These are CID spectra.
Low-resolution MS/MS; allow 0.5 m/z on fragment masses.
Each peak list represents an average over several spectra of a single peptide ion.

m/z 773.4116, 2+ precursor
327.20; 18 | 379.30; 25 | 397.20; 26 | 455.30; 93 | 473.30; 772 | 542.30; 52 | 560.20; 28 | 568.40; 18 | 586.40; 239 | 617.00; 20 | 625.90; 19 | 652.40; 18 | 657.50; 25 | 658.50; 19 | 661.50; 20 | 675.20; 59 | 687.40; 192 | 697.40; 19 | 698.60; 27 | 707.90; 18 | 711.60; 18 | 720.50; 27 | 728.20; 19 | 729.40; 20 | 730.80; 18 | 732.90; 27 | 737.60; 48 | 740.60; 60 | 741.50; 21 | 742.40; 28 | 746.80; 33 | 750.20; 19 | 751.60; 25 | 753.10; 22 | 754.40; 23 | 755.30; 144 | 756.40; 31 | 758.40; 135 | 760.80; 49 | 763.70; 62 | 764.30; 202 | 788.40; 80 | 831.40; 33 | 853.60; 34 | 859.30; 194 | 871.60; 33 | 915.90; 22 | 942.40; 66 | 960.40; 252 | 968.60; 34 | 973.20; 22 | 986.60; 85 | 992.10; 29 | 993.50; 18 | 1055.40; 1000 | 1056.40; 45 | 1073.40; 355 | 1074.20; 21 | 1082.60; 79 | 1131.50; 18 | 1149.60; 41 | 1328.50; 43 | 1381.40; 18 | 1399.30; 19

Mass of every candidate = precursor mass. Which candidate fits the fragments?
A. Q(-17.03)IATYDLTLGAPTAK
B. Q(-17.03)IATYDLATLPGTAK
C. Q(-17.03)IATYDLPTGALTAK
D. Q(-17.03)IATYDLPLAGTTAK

The peptide is Q(-17.03)IATYDLATLPGTAK (B). Matched b and y ion counts: 14 for A, 19 for B, 13 for C and 13 for D.

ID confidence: 0.99
Annotated peaks:
m/z 1055.40: b10-H2O
m/z 473.30: y5
m/z 1073.40: b10
m/z 960.40: b9
m/z 586.40: y6
m/z 764.30: parent-H2O++
m/z 859.30: b8
m/z 687.40: y7
m/z 758.40: y8
m/z 455.30: y5-H2O
m/z 986.60: y10
m/z 788.40: b7
m/z 942.40: b9-H2O
m/z 675.20: b6
m/z 542.30: b5-H2O
m/z 1328.50: b13
m/z 1149.60: y11
m/z 968.60: y10-H2O
m/z 853.60: y9-H2O
m/z 831.40: a8
m/z 871.60: y9
m/z 560.20: b5
m/z 397.20: b4
m/z 379.30: b4-H2O
m/z 661.50: y13++